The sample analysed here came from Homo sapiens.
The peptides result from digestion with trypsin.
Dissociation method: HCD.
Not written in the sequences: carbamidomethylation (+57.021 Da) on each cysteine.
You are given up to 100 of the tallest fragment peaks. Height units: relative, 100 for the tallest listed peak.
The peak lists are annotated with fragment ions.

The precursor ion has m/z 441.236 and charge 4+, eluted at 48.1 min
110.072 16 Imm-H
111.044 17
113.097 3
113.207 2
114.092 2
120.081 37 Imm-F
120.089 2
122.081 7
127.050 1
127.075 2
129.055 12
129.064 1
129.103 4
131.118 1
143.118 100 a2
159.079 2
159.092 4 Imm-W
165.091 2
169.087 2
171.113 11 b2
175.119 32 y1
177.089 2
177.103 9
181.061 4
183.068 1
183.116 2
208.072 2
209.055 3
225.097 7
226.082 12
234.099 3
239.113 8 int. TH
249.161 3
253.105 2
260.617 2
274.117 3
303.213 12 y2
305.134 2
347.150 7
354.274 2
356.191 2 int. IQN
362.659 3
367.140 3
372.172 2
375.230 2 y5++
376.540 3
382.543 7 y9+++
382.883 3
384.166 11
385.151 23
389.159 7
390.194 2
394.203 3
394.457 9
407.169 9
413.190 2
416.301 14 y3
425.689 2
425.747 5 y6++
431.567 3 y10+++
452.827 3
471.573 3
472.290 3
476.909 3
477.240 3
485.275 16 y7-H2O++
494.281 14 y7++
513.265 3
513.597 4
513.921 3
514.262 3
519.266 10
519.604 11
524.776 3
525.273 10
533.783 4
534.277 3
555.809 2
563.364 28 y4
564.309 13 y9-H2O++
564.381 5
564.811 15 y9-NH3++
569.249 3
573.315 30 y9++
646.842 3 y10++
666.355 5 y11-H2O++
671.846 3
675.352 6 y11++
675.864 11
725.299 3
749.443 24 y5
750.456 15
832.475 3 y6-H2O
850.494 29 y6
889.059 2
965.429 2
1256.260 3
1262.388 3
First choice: GIQNGFGTHTWFLKR
Est. probability: 99%
Other possibilities: n/a
Mods: none; Precursor neutral mass: 1760.915 Da; Stretches of unproven order: G1-I2, Q3-N4, G7-T8